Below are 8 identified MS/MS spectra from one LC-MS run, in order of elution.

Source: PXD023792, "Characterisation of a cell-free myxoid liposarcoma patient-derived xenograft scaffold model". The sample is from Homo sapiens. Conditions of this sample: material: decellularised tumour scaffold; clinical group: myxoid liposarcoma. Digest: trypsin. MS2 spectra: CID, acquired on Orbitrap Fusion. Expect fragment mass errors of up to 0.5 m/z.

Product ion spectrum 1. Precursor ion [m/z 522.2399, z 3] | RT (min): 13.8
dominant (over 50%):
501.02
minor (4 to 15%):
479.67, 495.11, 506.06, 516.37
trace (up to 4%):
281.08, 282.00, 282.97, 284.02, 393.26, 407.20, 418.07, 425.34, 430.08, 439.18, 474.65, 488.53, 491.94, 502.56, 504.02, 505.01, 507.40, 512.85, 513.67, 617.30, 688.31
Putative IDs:
* (tmt)-EM(ox)M(ox)SHAEGQQR - 90%
Modified residues: a TMT 6/10/11-plex tag on the N-terminus, oxidation on M2 and oxidation on M3 | Monoisotopic mass: 1563.6973 Da | Intensity explained: 14% | Bond coverage: 3 of 10 | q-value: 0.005 | Precursor neutral mass: 1563.698 Da
Annotated peaks: y_5 (617.30); y_6 +A (688.31); b_2 +(tmt)-EM(ox) (506.06); b_5 2+ +M(ox)SH (439.18); precursor-H2O 3+ (516.37)

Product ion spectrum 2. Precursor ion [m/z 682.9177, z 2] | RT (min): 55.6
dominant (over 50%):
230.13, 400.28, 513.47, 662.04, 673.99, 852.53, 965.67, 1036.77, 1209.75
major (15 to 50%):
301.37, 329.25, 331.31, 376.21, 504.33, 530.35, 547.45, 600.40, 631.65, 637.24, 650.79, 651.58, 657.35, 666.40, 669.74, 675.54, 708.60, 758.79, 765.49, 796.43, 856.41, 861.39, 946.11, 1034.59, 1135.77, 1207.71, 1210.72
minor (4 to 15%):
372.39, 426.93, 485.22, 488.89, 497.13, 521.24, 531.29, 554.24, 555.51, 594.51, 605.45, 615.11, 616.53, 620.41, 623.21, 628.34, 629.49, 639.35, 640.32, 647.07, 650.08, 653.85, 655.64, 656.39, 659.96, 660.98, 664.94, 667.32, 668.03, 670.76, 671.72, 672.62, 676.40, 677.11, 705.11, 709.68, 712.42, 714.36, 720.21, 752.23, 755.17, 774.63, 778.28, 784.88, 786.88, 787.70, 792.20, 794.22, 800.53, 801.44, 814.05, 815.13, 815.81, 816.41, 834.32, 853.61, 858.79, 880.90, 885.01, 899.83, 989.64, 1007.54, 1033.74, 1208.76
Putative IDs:
* (tmt)-VAISGGFQK(tmt) - 99%
Modified residues: a TMT 6/10/11-plex tag on the N-terminus and a TMT 6/10/11-plex tag on K9 | Monoisotopic mass: 1363.8229 Da | Intensity explained: 43% | Bond coverage: 8 of 8 | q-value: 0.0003 | Precursor neutral mass: 1363.821 Da
Annotated peaks: y_1 +K(tmt) (376.21); y_2 +Q (504.33); y_3 +F (651.58); y_4 +G (708.60); y_5 +G (765.49); y_6 +S (852.53); y_6 2+ (426.93); y_7 +I (965.67); y_8 +A (1036.77); b_1 +(tmt)-V (329.25); b_2 +A (400.28); b_3 +I (513.47); b_4 +S (600.40); b_5 +G (657.35); b_6 +G (714.36); b_7 +F (861.39); b_8 +Q (989.64); a_1 (301.37); a_2 (372.39); precursor-H2O 2+ (673.99); y_4 isotope (709.68); y_6 isotope (853.61)

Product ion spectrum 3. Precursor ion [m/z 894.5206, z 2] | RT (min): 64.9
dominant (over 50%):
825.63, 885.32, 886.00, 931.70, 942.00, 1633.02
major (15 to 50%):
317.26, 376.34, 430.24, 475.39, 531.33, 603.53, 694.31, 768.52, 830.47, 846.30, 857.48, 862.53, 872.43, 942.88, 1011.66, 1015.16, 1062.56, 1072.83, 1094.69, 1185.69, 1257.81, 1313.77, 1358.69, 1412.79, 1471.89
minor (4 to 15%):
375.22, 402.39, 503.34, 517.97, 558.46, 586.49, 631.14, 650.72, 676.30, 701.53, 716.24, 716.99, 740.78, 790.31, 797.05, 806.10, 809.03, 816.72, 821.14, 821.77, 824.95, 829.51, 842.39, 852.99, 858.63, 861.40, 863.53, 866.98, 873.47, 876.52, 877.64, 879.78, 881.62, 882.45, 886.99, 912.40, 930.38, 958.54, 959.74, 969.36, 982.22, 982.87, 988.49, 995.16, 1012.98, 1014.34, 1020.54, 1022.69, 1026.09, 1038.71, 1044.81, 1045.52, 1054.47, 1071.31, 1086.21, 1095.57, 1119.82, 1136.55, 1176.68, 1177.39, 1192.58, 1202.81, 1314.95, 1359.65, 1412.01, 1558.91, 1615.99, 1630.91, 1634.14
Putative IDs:
* (tmt)-SLTYYTNLQVK(tmt) - 99%
Modified residues: a TMT 6/10/11-plex tag on the N-terminus and a TMT 6/10/11-plex tag on K11 | Monoisotopic mass: 1787.0235 Da | Intensity explained: 40% | Bond coverage: 10 of 10 | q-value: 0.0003 | Precursor neutral mass: 1787.027 Da
Annotated peaks: y_1 +K(tmt) (376.34); y_2 +V (475.39); y_3 +Q (603.53); y_5 +NL (830.47); y_6 +T (931.70); y_7 +Y (1094.69); y_8 +Y (1257.81); y_9 +T (1358.69); y_10 +L (1471.89); b_1 +(tmt)-S (317.26); b_2 +L (430.24); b_3 +T (531.33); b_4 +Y (694.31); b_5 +Y (857.48); b_6 +T (958.54); b_7 +N (1072.83); b_8 +L (1185.69); b_9 +Q (1313.77); b_10 +V (1412.79); y_3-NH3 (586.49); b_4-H2O (676.30); b_7-H2O (1054.47); a_2 (402.39); a_3 (503.34); a_5 (829.51); precursor-H2O 2+ (886.00); b_5 isotope (858.63); y_7 isotope (1095.57); b_9 isotope (1314.95); y_9 isotope (1359.65)

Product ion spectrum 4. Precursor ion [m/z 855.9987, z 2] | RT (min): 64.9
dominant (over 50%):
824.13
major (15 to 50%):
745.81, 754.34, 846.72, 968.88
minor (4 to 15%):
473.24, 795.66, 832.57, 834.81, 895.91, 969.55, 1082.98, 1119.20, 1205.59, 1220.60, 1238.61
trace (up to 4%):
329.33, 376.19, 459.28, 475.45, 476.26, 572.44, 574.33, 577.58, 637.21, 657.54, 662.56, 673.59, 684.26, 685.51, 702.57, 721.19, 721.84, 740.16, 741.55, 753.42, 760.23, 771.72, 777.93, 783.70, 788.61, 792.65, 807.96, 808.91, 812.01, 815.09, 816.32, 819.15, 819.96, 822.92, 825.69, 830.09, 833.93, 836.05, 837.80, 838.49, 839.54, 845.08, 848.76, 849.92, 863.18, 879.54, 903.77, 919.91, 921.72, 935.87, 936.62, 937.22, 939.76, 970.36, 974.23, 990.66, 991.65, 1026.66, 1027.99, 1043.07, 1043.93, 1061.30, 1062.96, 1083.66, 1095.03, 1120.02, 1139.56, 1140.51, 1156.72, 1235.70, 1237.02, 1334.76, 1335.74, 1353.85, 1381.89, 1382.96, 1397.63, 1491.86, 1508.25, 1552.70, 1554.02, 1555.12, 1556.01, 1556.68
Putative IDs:
* (tmt)-QTLLFSATM(ox)PK(tmt) - 90%
Modified residues: a TMT 6/10/11-plex tag on the N-terminus, oxidation on M9 and a TMT 6/10/11-plex tag on K11 | Monoisotopic mass: 1709.9792 Da | Intensity explained: 15% | Bond coverage: 5 of 10 | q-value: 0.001 | Precursor neutral mass: 1709.983 Da
Annotated peaks: y_1 +K(tmt) (376.19); y_2 +P (473.24); y_4 +TM(ox) (721.19); y_8 (1139.56); b_3 +(tmt)-QTL (572.44); b_5 +LF (832.57); b_9 (1238.61); b_9-H2O (1220.60); a_4 (657.54); precursor-H2O 2+ (846.72); y_8 isotope (1140.51)

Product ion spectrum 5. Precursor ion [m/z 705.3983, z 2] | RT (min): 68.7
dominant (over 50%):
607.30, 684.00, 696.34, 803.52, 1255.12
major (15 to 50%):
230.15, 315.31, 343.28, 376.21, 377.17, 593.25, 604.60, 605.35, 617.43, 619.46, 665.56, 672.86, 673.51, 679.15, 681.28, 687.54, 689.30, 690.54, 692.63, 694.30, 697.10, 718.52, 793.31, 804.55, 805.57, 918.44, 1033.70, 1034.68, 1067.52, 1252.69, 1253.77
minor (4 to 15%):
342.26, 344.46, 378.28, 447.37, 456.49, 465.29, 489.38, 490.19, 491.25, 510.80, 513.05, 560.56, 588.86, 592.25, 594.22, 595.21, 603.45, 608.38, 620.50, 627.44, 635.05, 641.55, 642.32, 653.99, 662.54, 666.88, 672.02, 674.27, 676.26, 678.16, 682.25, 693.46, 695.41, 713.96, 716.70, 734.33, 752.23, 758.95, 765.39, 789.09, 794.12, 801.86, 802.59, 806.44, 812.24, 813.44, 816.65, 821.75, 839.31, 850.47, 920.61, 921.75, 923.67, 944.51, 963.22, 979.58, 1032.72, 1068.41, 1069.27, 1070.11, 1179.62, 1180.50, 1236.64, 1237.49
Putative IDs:
* (tmt)-IC(mmts)DSVGLAK(tmt) - 99%
Modified residues: a TMT 6/10/11-plex tag on the N-terminus, methylthio (MMTS) blocking on C2 and a TMT 6/10/11-plex tag on K9 | Monoisotopic mass: 1408.7824 Da | Intensity explained: 32% | Bond coverage: 8 of 8 | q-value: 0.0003 | Precursor neutral mass: 1408.782 Da
Annotated peaks: y_1 +K(tmt) (376.21); y_2 +A (447.37); y_4 +GL (617.43); y_6 +SV (803.52); y_7 +D (918.44); y_8 +C(mmts) (1067.52); b_1 +(tmt)-I (343.28); b_3 +C(mmts)D (607.30); b_4 +S (694.30); b_5 +V (793.31); b_6 +G (850.47); b_4-H2O (676.26); a_1 (315.31); a_5 (765.39); precursor-H2O 2+ (696.34); b_3 isotope (608.38); b_4 isotope (695.41); b_5 isotope (794.12); y_6 isotope (804.55); y_8 isotope (1068.41)

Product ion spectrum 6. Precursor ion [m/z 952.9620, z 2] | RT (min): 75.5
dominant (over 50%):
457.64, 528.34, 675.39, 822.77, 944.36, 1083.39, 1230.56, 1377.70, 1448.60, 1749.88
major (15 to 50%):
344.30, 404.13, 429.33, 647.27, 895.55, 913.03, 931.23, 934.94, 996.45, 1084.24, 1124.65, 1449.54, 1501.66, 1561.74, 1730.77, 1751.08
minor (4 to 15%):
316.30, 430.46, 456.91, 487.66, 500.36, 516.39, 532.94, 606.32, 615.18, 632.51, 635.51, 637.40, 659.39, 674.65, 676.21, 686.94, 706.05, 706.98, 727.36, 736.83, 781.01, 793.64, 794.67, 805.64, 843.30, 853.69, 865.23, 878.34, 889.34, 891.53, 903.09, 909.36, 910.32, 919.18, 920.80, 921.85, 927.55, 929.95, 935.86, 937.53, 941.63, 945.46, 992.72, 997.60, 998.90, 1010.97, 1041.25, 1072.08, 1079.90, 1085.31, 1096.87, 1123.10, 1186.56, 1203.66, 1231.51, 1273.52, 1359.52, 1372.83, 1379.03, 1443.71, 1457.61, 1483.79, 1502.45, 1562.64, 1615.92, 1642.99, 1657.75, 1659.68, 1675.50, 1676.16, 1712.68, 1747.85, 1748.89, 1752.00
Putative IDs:
* (tmt)-NIAFFSTNC(mmts)VEGTAR - 99%
Modified residues: a TMT 6/10/11-plex tag on the N-terminus and methylthio (MMTS) blocking on C9 | Monoisotopic mass: 1903.9123 Da | Intensity explained: 63% | Bond coverage: 13 of 14 | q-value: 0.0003 | Precursor neutral mass: 1903.909 Da
Annotated peaks: y_4 (404.13); y_6 +VE (632.51); y_8 +NC(mmts) (895.55); y_9 +T (996.45); y_10 +S (1083.39); y_11 +F (1230.56); y_12 +F (1377.70); y_13 +A (1448.60); y_14 +I (1561.74); b_1 +(tmt)-N (344.30); b_3 +IA (528.34); b_4 +F (675.39); b_5 +F (822.77); b_6 +S (909.36); b_8 +TN (1124.65); b_9 +C(mmts) (1273.52); b_10 +V (1372.83); b_11 +E (1501.66); b_13 +GT (1659.68); b_14 +A (1730.77); y_5-NH3 (516.39); y_8-NH3 (878.34); y_12-H2O (1359.52); b_5-NH3 (805.64); b_6-H2O (891.53); b_7-H2O (992.72); b_11-H2O (1483.79); b_14-H2O (1712.68); a_1 (316.30); a_2 (429.33); a_3 (500.36); a_4 (647.27); a_5 (794.67); precursor-H2O 2+ (944.36); b_4 isotope (676.21); b_6 isotope (910.32); y_9 isotope (997.60); y_10 isotope (1084.24); y_11 isotope (1231.51); y_13 isotope (1449.54); y_14 isotope (1562.64)

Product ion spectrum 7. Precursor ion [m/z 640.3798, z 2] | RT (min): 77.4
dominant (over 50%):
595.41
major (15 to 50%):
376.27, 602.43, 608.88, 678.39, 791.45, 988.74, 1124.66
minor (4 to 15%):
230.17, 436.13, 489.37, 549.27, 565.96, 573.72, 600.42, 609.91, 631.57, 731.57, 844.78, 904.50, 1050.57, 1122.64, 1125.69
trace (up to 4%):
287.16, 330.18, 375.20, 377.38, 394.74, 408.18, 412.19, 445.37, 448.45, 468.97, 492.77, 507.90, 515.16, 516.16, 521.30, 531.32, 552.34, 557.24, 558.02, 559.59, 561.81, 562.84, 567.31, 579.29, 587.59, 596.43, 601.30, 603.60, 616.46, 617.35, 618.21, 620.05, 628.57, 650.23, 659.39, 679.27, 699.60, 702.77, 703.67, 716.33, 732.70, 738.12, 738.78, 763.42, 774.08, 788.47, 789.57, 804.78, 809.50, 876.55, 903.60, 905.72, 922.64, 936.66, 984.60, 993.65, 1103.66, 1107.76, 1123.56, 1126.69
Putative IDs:
* (tmt)-GC(mmts)LELIK(tmt) - 99%
Modified residues: a TMT 6/10/11-plex tag on the N-terminus, methylthio (MMTS) blocking on C2 and a TMT 6/10/11-plex tag on K7 | Monoisotopic mass: 1278.7445 Da | Intensity explained: 27% | Bond coverage: 6 of 6 | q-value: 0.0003 | Precursor neutral mass: 1278.745 Da
Annotated peaks: y_1 +K(tmt) (376.27); y_2 +I (489.37); y_3 +L (602.43); y_4 +E (731.57); y_6 +C(mmts)L (993.65); b_1 +(tmt)-G (287.16); b_2 +C(mmts) (436.13); b_3 +L (549.27); b_4 +E (678.39); b_5 +L (791.45); b_6 +I (904.50); a_3 (521.30); precursor-H2O 2+ (631.57); y_1 isotope (377.38); y_3 isotope (603.60); b_4 isotope (679.27); y_4 isotope (732.70)

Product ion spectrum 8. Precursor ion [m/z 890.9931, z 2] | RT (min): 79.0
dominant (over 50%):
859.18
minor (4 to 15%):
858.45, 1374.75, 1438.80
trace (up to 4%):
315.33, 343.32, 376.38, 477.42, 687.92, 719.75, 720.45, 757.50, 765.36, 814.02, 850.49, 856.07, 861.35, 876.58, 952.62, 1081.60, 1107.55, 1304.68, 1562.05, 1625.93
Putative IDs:
* (tmt)-LPLM(ox)EC(mmts)VQVTK(tmt) - 90%
Modified residues: a TMT 6/10/11-plex tag on the N-terminus, oxidation on M4, methylthio (MMTS) blocking on C6 and a TMT 6/10/11-plex tag on K11 | Monoisotopic mass: 1779.9703 Da | Intensity explained: 16% | Bond coverage: 5 of 10 | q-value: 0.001 | Precursor neutral mass: 1779.972 Da
Annotated peaks: y_1 +K(tmt) (376.38); y_2 +T (477.42); y_6 (952.62); y_7 +E (1081.60); y_10 +PLM(ox) (1438.80); y_10 2+ (719.75); b_1 +(tmt)-L (343.32); b_9 (1304.68); a_1 (315.33)